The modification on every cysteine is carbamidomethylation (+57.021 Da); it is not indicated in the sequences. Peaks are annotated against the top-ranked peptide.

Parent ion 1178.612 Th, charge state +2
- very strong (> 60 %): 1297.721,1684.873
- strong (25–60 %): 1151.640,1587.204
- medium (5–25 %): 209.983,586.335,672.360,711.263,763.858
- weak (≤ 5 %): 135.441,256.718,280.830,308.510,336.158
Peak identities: {"586.335": "y5", "672.360": "b6", "1297.721": "y12", "1684.873": "y15"}
Possible identities:
#1 LTTENICQVVGDDILVTNPVR: 60%

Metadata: Sample source (organism): Chlamydomonas reinhardtii. Sample conditions: material: cells, membrane-enriched pellet; treatment: UV-B; time: 16 h; medium: High Salt Medium. Proteolysis: trypsin. Data acquired on Q Exactive HF.